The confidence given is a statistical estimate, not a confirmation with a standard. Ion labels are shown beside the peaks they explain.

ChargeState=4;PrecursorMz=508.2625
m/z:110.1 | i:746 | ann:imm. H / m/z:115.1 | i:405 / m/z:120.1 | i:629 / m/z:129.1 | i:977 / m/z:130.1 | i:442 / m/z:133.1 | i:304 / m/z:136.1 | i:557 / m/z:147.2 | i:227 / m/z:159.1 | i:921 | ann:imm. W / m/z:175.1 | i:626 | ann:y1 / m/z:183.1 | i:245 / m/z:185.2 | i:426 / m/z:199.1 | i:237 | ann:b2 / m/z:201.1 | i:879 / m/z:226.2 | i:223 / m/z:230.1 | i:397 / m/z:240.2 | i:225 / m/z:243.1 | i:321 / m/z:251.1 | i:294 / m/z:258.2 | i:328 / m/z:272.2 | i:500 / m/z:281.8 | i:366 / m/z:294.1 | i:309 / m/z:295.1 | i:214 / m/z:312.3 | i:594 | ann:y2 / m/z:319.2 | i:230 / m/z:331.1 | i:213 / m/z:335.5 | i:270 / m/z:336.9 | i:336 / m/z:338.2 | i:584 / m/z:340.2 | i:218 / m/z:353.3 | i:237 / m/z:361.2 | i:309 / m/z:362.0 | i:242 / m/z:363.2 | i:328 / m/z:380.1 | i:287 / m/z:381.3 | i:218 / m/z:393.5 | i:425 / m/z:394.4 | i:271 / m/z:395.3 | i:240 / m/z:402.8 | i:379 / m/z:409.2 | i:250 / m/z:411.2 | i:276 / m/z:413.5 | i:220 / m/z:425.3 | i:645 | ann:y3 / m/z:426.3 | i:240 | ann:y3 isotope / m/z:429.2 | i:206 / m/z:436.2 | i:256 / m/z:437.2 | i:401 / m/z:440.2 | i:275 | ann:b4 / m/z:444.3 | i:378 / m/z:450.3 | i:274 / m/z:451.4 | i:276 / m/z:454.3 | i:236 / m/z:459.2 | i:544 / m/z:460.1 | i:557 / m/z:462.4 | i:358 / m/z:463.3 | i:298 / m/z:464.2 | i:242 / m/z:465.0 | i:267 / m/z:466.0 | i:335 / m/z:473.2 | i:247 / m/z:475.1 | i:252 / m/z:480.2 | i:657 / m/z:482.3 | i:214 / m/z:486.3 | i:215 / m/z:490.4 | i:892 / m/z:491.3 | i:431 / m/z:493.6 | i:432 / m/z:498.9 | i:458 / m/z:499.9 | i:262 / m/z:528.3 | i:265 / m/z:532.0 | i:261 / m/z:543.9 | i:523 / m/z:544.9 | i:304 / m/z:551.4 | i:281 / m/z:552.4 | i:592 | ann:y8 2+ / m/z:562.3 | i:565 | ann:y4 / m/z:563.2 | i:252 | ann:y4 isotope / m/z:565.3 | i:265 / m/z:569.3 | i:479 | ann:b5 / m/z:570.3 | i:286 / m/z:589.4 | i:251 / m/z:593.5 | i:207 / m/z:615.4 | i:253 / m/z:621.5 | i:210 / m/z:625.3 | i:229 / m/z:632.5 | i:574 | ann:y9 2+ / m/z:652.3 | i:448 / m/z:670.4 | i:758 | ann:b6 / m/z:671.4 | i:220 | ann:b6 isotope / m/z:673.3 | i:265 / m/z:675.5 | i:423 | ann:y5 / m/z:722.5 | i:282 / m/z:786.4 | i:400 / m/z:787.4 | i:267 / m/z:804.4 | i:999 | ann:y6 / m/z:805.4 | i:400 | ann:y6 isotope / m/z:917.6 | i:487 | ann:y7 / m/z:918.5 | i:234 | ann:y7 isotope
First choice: [-17.0265]-QSIKETPC[+57.0215]WIEIHLHR
Reliability: very high, 99%
Modified residues: cyclisation to pyroglutamate on the N-terminus and carbamidomethylation on C8
Calculated monoisotopic mass: 2029.0204 Da
Share of listed intensity explained: 27%
Backbone bonds with an ion: 13 of 15
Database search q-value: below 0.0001
Source protein: Mothers against decapentaplegic homolog 4 (Smad4, P97471)
Position in protein: 515-530
Taxon: Mus musculus
Neutral mass: 2029.021 Da
Order not fixed by the main ion series: Q1-S2, I3-K4

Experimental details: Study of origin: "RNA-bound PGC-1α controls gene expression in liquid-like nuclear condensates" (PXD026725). Sample: Mus musculus. The protease here was trypsin. Fragments were measured at unit resolution, so match them within 0.5 m/z.